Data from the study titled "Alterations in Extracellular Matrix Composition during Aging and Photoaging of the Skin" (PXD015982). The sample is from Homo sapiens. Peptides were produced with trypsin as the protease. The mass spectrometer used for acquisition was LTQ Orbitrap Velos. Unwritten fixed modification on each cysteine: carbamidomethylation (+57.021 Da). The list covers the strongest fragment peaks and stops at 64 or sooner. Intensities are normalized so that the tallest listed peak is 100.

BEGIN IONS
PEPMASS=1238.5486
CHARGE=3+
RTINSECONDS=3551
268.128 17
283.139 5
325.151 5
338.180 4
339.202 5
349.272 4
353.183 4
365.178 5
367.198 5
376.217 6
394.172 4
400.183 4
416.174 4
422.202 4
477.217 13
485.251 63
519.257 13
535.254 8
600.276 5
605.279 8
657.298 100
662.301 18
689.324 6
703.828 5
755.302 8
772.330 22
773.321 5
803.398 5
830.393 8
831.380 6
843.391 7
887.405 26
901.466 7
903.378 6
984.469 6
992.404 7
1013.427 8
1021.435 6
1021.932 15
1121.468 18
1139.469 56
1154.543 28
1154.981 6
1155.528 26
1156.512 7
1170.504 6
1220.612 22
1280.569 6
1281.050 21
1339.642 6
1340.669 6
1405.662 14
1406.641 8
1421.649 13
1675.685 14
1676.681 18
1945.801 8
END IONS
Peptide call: GPQGHQGPAGPP(+15.99)GPPGPP(+15.99)GPP(+15.99)GVSGGGYDFGYDGDFYR - 0.25 or GPQGHQGPAGPP(+15.99)GPP(+15.99)GPP(+15.99)GPPGVSGGGYDFGYDGDFYR - 0.05
The fragments leave the site open.
Observed mass: 3712.624 Da
Peaks accounted for for the first candidate: 268.128 int GPP(+15.99), 283.139 b3, 325.151 int GPP(+15.99)G, 338.180 y2, 367.198 int PP(+15.99)GV, 422.202 int P(+15.99)GPPG, 477.217 b5, 485.251 y3, 519.257 int PP(+15.99)GPPG, 535.254 int PP(+15.99)GPP(+15.99)G, 600.276 y4, 605.279 b6, 657.298 y5, 662.301 b7, 755.302 y6-NH3, 772.330 y6, 830.393 b9, 887.405 b10, 984.469 b11, 992.404 y8, 1021.435 y19 2+, 1021.932 y19 2+ 13C, 1121.468 y9-H2O, 1139.469 y9, 1154.543 b13, 1154.981 y22 2+, 1280.569 y25 2+, 1405.662 b16, 1675.685 y15, 1676.681 y15 13C